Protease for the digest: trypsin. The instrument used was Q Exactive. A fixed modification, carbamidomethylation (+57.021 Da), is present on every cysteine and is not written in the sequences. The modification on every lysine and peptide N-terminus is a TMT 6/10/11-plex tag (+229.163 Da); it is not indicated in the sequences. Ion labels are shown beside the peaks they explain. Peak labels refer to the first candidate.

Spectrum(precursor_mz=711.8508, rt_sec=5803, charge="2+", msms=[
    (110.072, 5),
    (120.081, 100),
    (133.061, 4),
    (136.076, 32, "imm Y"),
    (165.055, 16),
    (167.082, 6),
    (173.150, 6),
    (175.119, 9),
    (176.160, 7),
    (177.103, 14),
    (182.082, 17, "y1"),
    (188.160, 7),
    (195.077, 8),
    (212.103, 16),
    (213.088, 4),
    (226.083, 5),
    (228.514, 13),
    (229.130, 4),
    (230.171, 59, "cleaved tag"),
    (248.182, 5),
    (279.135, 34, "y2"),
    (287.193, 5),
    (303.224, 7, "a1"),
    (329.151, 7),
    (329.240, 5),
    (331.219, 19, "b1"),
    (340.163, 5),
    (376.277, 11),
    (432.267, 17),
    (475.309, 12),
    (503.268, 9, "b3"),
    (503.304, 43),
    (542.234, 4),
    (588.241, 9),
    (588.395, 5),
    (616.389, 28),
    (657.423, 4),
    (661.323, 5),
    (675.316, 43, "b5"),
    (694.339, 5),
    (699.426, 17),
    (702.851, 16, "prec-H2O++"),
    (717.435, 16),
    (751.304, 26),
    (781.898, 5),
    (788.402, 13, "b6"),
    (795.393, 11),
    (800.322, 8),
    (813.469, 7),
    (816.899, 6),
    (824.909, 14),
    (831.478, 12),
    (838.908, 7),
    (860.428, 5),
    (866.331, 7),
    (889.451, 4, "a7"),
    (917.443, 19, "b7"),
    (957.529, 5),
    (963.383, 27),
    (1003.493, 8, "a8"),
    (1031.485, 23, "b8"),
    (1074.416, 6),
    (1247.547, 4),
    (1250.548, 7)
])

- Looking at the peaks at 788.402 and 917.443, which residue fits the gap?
  Delta = 129.041; match: glutamate (E) (residue mass 129.043).

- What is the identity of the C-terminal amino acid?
  The residue is tyrosine (Y).

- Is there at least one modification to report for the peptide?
  Modifications to report: none.

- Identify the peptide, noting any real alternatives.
  TGDGDIENIPY
Confidence in the match: 99%